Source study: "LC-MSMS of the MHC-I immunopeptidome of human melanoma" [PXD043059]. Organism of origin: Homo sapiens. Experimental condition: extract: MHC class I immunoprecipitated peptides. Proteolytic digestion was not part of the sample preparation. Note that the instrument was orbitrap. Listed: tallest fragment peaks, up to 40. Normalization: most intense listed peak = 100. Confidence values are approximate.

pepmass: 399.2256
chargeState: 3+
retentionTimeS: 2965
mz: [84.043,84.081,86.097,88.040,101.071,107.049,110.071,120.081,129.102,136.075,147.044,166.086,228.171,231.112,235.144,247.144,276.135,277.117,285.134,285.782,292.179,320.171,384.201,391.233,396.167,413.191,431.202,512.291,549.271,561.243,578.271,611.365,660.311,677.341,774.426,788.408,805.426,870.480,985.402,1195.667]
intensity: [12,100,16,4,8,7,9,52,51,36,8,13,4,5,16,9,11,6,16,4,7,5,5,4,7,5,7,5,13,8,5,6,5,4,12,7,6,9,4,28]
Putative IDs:
* KYVKVFHQF - secure
PTMs: none; Chemical formula: C60H86N14O12; Monoisotopic mass: 1194.6550 Da; Share of listed intensity explained: 60%; Cleavages seen: 5 of 8; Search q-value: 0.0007; Taxon: Homo sapiens
Ions assigned: 166.086 = y1 | 431.202 = y3 | 578.271 = y4 | 677.341 = y5 | 391.233 = b3 | 276.135 = y2-H2O | 277.117 = y2-NH3 | 413.191 = y3-H2O | 561.243 = y4-NH3 | 660.311 = y5-NH3 | 788.408 = y6-NH3 | 1195.667 = p | 384.201 = internal VFH | 84.043 = Q-NH3 immonium | 84.081 = K-NH3 immonium | 101.071 = Q immonium | 110.071 = H immonium | 120.081 = F immonium | 136.075 = Y immonium